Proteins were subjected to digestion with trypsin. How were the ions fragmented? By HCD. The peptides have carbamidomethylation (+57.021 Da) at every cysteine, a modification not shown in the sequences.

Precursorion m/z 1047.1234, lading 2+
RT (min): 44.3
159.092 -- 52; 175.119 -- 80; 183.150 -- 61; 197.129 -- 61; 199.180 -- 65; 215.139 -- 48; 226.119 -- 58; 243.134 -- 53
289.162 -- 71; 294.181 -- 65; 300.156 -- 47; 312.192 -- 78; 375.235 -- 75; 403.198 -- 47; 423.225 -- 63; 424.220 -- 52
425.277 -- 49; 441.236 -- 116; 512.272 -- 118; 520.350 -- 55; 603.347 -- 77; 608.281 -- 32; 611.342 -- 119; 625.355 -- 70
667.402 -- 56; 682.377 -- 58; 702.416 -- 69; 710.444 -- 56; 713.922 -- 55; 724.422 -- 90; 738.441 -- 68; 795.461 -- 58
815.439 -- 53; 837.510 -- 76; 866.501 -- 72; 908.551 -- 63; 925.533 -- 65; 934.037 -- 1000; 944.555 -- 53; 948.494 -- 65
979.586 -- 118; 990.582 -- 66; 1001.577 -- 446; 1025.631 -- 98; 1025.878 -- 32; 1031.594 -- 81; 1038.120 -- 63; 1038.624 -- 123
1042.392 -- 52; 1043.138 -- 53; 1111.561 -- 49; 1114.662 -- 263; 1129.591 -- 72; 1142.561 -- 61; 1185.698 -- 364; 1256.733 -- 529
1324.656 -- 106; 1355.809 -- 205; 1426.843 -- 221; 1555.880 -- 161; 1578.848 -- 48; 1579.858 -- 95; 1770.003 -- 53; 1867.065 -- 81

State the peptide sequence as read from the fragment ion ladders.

The 2+ precursor ion, m/z 1047.1234, has neutral mass 2092.232 Da.

From the C-terminus, the y series, with water plus one proton (19.018) as its origin:
y1 175.119: +156.101 = R
y3 375.235: +200.116 = a gap that could be L/I + S, or T + V
y5 603.347: +228.112 = a gap that could be D + L/I, or E + V, or M + P
y6 702.416: +99.069 = V
y8 944.555: +242.139 = a gap that could be E + L/I, or K + N
y9 1001.577: +57.022 = G
y10 1114.662: +113.085 = L/I
y11 1185.698: +71.036 = A
y12 1256.733: +71.035 = A
y13 1355.809: +99.076 = V
y14 1426.843: +71.034 = A
y15 1555.880: +129.037 = E
y17 1770.003: +214.123 = a gap that could be L/I + T
y18 1867.065: +97.062 = P
How far from the last y ion to MH+? 226.17 = perhaps L/I + L/I

b-ion ladder, read starting at the N-terminus, from a single proton (1.007):
b? 425.277: +424.270 = a gap, left open
b? 667.402: +242.125 = a gap that could be E + L/I, or K + N
b? 738.441: +71.039 = A
b? 837.510: +99.069 = V
b? 908.551: +71.041 = A
b? 979.586: +71.035 = A

Given the precursor mass, the b ion at 425.277 and the y ion at 1770.003 break bonds that are 101.03 apart: T
Given the precursor mass, the b ion at 425.277 and the y ion at 1555.880 break bonds that are 113.09 apart: L/I

So far the sequence reads [gap 226.17]PTLEAVAALG[gap 242.139]V[gap 228.112][gap 200.116]R, with masses in place of the unread parts. Read L as L or I.

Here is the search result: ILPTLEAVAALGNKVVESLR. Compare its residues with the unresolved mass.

IL accounts for the 226.17 gap (calc. 226.168).
NK accounts for the 242.139 gap (calc. 242.138).
VE accounts for the 228.112 gap (calc. 228.111).
SL accounts for the 200.116 gap (calc. 200.116).
Whole peptide: calculated 2092.226 Da, measured 2092.232.

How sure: 99%
Explained peaks: 175.119 y1; 197.129 int TL-H2O; 199.180 a2; 215.139 int TL; 243.134 int LE; 294.181 int LPT-H2O; 300.156 int EAV; 312.192 int LPT; 375.235 y3; 425.277 b4; 441.236 int PTLE; 512.272 int PTLEA; 520.350 b5-H2O; 603.347 y5; 611.342 int PTLEAV; 667.402 b6; 702.416 y6; 710.444 a7; 713.922 y14 2+; 738.441 b7; 837.510 b8; 908.551 b9; 925.533 y18-NH3 2+; 934.037 y18 2+; 944.555 y8; 979.586 b10; 990.582 y19 2+; 1001.577 y9; 1038.120 prec-H2O 2+; 1038.624 prec-H2O 2+ 13C; 1114.662 y10; 1185.698 y11; 1256.733 y12; 1355.809 y13; 1426.843 y14; 1555.880 y15; 1770.003 y17; 1867.065 y18